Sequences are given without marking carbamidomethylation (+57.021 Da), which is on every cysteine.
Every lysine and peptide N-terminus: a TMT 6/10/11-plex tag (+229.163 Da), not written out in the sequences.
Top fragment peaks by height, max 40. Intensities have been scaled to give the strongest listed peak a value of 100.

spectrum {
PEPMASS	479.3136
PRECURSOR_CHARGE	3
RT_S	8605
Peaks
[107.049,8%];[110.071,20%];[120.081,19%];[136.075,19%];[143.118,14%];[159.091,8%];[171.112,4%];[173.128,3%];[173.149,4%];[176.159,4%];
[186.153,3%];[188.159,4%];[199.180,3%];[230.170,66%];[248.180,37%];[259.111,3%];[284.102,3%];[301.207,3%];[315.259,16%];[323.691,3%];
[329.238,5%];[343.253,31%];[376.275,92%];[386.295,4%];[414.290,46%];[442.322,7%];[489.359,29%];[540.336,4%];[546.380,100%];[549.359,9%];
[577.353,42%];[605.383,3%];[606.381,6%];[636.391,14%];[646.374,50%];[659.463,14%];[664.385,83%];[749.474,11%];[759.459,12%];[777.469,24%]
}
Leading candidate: IAYSLLGLK, probability 99%
Formula: C63[13C]8H120N12[15N]2O16; Intensity explained: 82%; Cleavages seen: 8 of 8; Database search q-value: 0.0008; Protein: Ephrin type-A receptor 2 (Epha2, Q03145); Taxon: Mus musculus
Ions assigned: [(546.38, "y3"), (376.28, "y1"), (664.39, "b4"), (230.17, "tag ion"), (646.37, "b4-H2O"), (414.29, "b2"), (577.35, "b3"), (343.25, "b1"), (489.36, "y2"), (777.47, "b5"), (136.08, "Imm-Y"), (315.26, "a1"), (636.39, "a4"), (659.46, "y4"), (143.12, "internal LG-CO"), (759.46, "b5-H2O"), (749.47, "a5"), (549.36, "a3"), (171.11, "internal LG"), (386.30, "a2")]

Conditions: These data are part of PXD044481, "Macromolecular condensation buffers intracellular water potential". Species sampled: Mus musculus. The sample: material: primary lung fibroblasts; tmt channels: control, hypoosmotic, hyperosmotic, low temperature, high temperature (duplicates) mixed in one run. enzyme=trypsin. Which instrument and fragmentation? Q Exactive and HCD.